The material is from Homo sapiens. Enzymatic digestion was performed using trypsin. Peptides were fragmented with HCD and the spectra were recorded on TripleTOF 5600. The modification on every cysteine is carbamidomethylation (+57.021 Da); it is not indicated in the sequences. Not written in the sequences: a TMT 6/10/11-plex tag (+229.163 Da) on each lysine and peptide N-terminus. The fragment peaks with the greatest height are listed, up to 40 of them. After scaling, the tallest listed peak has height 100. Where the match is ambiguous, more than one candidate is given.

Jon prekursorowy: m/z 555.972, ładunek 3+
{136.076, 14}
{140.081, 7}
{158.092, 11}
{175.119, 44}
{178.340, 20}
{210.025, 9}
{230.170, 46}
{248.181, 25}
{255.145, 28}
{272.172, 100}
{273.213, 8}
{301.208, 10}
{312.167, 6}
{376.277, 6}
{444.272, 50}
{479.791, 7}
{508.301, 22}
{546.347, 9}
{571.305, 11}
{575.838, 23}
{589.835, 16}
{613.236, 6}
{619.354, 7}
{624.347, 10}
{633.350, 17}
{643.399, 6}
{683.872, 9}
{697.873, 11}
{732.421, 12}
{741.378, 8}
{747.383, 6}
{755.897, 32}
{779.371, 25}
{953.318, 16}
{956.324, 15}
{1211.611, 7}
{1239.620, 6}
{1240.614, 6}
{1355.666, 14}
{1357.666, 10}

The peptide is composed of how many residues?
11 residues.

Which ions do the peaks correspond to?
y1 = 175.119, y2 = 272.172, y7 = 779.371, b1 = 301.208, b4++ = 444.272, b5++ = 479.791, b6++ = 508.301, b7++ = 589.835, b8++ = 633.350, b9++ = 697.873, y1-NH3 = 158.092, y2-NH3 = 255.145, b8-H2O++ = 624.347, a1 = 273.213, imm. Y = 136.076, whole tag = 230.170

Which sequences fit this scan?
AKNDAGYSEPR [99%]

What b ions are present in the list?
b1, b4, b5, b6, b7, b8 and b9.

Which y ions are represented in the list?
y1, y2 and y7.

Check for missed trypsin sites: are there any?
Yes, 1: after K2.

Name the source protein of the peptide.
Titin (TTN, Q8WZ42), residues 29547 to 29557.